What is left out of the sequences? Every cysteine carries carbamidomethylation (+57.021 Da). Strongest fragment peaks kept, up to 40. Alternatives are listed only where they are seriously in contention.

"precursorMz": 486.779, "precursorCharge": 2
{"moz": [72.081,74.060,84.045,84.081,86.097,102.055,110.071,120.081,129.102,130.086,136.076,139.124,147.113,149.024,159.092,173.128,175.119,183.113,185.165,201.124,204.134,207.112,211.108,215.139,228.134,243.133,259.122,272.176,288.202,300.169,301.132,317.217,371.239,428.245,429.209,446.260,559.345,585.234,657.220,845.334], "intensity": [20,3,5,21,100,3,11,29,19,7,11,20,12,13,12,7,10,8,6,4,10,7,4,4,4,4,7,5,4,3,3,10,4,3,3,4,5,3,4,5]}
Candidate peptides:
- LNWLELGK (prob. 99%)
Modifications: none | Chemical formula: C46H73N11O12 | Theoretical neutral mass: 971.5440 Da | Share of listed intensity explained: 57% | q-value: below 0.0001 | Measured neutral mass: 971.543 Da | Order not shown by the fragments: L1-N2
Labelled peaks:
147.113 → y1 +K
204.134 → y2 +G
317.217 → y3 +L
446.260 → y4 +E
559.345 → y5 +L
228.134 → b2 +LN
129.102 → y1-H2O
130.086 → y1-NH3
428.245 → y4-H2O
211.108 → b2-NH3
215.139 → internal-LE-CO
243.133 → internal-LE
272.176 → internal-WL-CO
300.169 → internal-WL
301.132 → internal-NW
84.045 → E-H2O immonium
84.081 → K-NH3 immonium
86.097 → L/I immonium
102.055 → E immonium
159.092 → W immonium

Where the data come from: Taxonomy: Schistosoma mansoni. Digestion: trypsin.